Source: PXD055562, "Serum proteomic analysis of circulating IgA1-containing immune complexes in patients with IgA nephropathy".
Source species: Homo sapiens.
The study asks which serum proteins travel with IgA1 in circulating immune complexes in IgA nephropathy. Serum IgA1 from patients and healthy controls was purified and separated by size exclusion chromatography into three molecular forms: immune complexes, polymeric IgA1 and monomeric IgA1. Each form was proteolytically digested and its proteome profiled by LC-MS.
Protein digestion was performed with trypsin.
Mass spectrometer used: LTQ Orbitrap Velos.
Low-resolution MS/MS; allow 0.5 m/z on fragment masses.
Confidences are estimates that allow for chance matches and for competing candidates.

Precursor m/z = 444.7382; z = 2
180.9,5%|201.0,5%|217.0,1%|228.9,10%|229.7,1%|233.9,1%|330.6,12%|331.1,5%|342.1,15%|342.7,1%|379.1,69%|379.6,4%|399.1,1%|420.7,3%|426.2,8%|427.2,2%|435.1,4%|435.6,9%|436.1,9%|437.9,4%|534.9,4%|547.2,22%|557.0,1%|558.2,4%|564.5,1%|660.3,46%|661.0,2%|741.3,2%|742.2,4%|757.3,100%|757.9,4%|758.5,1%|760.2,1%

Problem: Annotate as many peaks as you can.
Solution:
y3	331.1
y5	547.2
y6	660.3
y6(2+)	330.6
y7	757.3
y7(2+)	379.1
b2	228.9
b3	342.1
b5	558.2
b7	742.2
y4-H2O	426.2
a2	201.0
parent-H2O(2+)	435.6

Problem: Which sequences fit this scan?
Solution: MPICLPSK 0.99

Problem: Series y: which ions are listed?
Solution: y3, y5, y6 and y7.

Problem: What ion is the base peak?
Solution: The signal at m/z 757.3 corresponds to y7, namely the last 7 residues (PICLPSK), charge 1+.